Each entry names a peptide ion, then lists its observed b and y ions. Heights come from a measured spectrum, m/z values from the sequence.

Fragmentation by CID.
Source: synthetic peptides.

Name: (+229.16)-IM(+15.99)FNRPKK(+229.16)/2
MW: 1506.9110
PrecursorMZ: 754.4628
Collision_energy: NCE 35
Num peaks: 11
343.254 96 b1+
376.276 84 y1+
490.290 96 b2+
502.781 32 b6++
504.371 32 y2+
566.829 2 b7++
601.423 5 y3+
1004.555 26 b6+
1018.636 81 y6+
1132.650 62 b7+
1165.671 100 y7+

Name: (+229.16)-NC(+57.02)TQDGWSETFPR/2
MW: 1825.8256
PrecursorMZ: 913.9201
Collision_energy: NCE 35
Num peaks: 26
272.172 1 y2+
344.213 5 b1+
419.240 2 y3+
490.235 3 y8++
504.244 5 b2+
520.288 15 y4+
547.749 1 y9++
605.291 6 b3+
649.330 3 y5+
733.350 11 b4+
736.362 8 y6+
742.317 3 y12++
848.377 99 b5+
905.398 16 b6+
922.442 2 y7+
979.463 100 y8+
1091.478 12 b7+
1094.490 8 y9+
1178.510 4 b8+
1222.549 4 y10+
1307.552 12 b9+
1323.596 5 y11+
1408.600 5 b10+
1483.627 7 y12+
1555.668 6 b11+
1652.721 3 b12+

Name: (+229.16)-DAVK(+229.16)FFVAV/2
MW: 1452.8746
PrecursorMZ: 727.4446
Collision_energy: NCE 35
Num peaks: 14
345.197 6 b1+
416.234 3 b2+
436.784 8 b4++
510.318 10 b5++
515.303 5 b3+
555.350 4 y8++
583.852 65 b6++
633.387 100 b7++
668.905 71 b8++
872.561 2 b4+
939.586 4 y6+
1019.629 1 b5+
1038.655 2 y7+
1109.692 6 y8+

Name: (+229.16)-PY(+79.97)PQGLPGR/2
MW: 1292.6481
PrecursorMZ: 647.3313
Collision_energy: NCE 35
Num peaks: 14
232.140 1 y2+
329.193 65 y3+
442.277 13 y4+
499.299 15 y5+
570.253 30 b2+
627.357 4 y6+
667.305 2 b3+
724.410 22 y7+
795.364 14 b4+
852.385 15 b5+
965.469 100 b6+
967.440 7 y8+
1062.522 2 b7+
1119.544 13 b8+

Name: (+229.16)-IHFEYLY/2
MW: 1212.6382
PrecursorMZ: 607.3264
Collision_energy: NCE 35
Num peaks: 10
295.165 3 y2+
378.716 19 b4++
458.229 1 y3+
460.247 100 b5++
480.313 5 b2+
516.789 44 b6++
627.382 2 b3+
756.424 10 b4+
919.488 10 b5+
1032.572 1 b6+

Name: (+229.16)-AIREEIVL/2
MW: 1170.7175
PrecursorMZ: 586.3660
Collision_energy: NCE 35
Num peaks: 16
231.170 5 y2+
301.207 5 b1+
350.221 9 b4++
414.291 6 b2+
414.742 82 b5++
436.266 2 y7++
471.285 56 b6++
473.297 5 y4+
520.819 100 b7++
570.393 4 b3+
699.435 2 b4+
758.441 3 y6+
828.478 7 b5+
871.525 5 y7+
941.562 17 b6+
1040.630 5 b7+

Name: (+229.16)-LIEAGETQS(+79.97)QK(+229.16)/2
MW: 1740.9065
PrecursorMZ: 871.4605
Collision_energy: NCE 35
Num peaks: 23
343.254 13 b1+
376.276 100 y1+
456.338 17 b2+
504.334 37 y2+
515.244 1 y6++
579.274 4 y8++
585.381 33 b3+
643.795 8 y9++
656.418 35 b4+
671.333 15 y3+
700.337 3 y10++
713.440 10 b5+
799.391 13 y4+
842.482 44 b6+
900.439 13 y5+
943.530 14 b7+
1029.482 3 y6+
1071.588 12 b8+
1086.503 16 y7+
1157.540 20 y8+
1286.583 5 y9+
1366.645 59 b10+
1399.667 11 y10+

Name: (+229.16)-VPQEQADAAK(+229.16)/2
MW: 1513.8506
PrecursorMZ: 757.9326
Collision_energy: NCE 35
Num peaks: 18
329.239 33 b1+
376.276 14 y1+
447.313 7 y2+
518.350 47 y3+
554.350 4 b3+
593.817 26 y9++
633.377 12 y4+
683.393 9 b4+
704.414 13 y5+
811.451 6 b5+
832.473 9 y6+
882.488 3 b6+
961.515 10 y7+
997.515 33 b7+
1068.552 4 b8+
1089.574 1 y8+
1139.589 5 b9+
1186.627 100 y9+

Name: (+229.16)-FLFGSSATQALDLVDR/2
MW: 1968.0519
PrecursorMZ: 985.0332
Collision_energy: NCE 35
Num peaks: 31
290.146 1 y2+
377.239 47 b1+
389.214 4 y3+
490.323 59 b2+
502.298 96 y4+
617.325 16 y5+
637.391 50 b3+
638.331 9 y12++
694.413 23 b4+
730.409 9 y6+
781.445 27 b5+
796.918 1 y15++
801.446 18 y7+
868.477 20 b6+
929.505 10 y8+
939.514 24 b7+
1030.553 21 y9+
1040.561 18 b8+
1101.590 20 y10+
1168.620 19 b9+
1188.622 26 y11+
1239.657 21 b10+
1275.654 23 y12+
1332.675 81 y13+
1352.741 21 b11+
1467.768 100 b12+
1479.744 75 y14+
1580.852 10 b13+
1592.828 49 y15+
1679.921 9 b14+
1794.948 62 b15+

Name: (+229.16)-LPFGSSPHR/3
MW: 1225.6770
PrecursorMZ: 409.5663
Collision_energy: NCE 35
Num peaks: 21
156.593 10 y2++
175.119 100 y1+
205.119 54 y3++
248.635 32 y4++
292.151 31 y5++
312.178 39 y2+
320.662 40 y6++
343.254 96 b1+
394.196 32 y7++
409.231 5 y3+
440.307 30 b2+
442.722 25 y8++
496.263 68 y4+
526.790 22 b8++
583.295 37 y5+
587.375 61 b3+
640.316 55 y6+
644.397 90 b4+
731.429 29 b5+
787.385 3 y7+
818.461 15 b6+

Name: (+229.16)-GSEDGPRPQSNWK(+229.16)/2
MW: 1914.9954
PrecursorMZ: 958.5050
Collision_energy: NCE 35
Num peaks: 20
376.276 2 y1+
503.266 3 b3+
562.355 2 y2+
618.293 40 b4+
649.862 100 y9++
675.315 1 b5+
676.398 2 y3+
707.375 4 y10++
763.430 3 y4+
770.871 2 b12++
772.367 1 b6+
928.469 14 b7+
988.541 11 y6+
1144.642 3 y7+
1153.580 2 b9+
1241.695 1 y8+
1298.717 40 y9+
1354.655 1 b11+
1413.744 2 y10+
1540.734 1 b12+